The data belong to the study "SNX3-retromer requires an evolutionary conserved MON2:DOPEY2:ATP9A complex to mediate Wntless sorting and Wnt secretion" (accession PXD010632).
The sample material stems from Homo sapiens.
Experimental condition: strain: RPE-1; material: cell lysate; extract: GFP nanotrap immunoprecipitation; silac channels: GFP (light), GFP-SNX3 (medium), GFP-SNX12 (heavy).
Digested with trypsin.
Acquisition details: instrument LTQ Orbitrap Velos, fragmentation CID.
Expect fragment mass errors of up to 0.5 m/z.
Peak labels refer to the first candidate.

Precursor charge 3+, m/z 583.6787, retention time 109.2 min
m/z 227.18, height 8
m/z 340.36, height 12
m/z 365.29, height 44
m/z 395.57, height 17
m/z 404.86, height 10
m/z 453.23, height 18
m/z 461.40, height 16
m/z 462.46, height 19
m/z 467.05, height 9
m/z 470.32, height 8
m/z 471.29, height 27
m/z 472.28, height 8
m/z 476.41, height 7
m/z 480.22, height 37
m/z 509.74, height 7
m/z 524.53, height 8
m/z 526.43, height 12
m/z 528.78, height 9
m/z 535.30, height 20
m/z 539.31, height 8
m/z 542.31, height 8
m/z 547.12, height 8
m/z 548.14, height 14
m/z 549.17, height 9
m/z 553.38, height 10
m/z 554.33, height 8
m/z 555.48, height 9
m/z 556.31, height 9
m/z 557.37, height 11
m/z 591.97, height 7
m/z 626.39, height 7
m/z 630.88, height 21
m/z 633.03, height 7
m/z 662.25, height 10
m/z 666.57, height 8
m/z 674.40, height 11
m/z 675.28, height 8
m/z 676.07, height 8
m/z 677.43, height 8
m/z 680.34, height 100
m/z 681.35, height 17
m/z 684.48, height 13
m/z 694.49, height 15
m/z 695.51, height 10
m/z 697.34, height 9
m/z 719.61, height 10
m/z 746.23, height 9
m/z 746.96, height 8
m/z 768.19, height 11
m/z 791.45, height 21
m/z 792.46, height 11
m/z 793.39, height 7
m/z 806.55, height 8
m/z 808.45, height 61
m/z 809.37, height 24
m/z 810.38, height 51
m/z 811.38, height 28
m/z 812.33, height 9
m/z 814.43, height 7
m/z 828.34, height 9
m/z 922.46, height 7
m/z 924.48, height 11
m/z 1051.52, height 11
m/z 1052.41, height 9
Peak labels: 365.29 = y3 | 404.86 = y7++ | 461.40 = y8++ | 471.29 = b8++ or b4-H2O | 480.22 = y4 | 526.43 = b9-H2O++ | 535.30 = b9++ | 591.97 = b10++ | 626.39 = b11-H2O++ | 630.88 = y11++ | 680.34 = y6 | 681.35 = y6 M+1 | 697.34 = b6-H2O | 719.61 = b13-H2O++ | 808.45 = y7 | 809.37 = y7 M+1 | 810.38 = y14++ | 828.34 = b7
Sequence: EQK[Label:2H(4)]VPEILQLSDALR[Label:13C(6)]
Conf.: 99%
Other candidates: none found
Chemical formula: C70[13C]6H127[2H]4N21O25
Theoretical neutral mass: 1748.0077 Da
Mass error: +3.7 ppm
Backbone bonds with an ion: 8 of 14
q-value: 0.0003
From protein: Cysteine--tRNA ligase, cytoplasmic (CARS1, P49589)
Taxon: Homo sapiens
Neutral mass: 1748.014 Da